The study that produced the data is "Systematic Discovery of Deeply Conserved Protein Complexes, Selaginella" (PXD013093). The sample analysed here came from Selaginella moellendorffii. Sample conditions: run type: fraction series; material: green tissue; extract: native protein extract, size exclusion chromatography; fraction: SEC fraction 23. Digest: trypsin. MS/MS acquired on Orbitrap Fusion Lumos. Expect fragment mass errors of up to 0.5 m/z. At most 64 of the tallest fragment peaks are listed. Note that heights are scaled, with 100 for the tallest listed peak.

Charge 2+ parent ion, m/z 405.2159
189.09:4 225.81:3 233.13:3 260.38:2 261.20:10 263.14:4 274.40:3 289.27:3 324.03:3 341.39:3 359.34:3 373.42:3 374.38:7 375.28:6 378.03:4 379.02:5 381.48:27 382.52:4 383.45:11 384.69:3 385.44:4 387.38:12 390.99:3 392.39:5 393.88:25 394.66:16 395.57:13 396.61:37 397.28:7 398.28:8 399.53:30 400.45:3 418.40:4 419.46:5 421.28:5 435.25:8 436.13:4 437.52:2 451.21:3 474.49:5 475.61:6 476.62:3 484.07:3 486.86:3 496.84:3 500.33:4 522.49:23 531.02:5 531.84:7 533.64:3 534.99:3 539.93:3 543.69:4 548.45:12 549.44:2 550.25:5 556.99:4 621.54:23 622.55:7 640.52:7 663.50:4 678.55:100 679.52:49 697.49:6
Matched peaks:
y3: 359.34
y5: 621.54
y6: 678.55
b2: 189.09
b4: 451.21
b5: 550.25
precursor-H2O++: 396.61
y5 M+1: 622.55
y6 M+1: 679.52
Candidate sequences:
1. MGFDVLK: 0.98
Modified residues: none | Precursor error: +2.4 ppm | Matched intensity: 39% | Cleavages seen: 4 of 6 | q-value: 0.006 | Source protein: assimilatory sulfite reductase (ferredoxin) (SELMODRAFT_96060, D8RKE3) | Residues: 554-560 | Species: Selaginella moellendorffii | Observed mass: 808.417 Da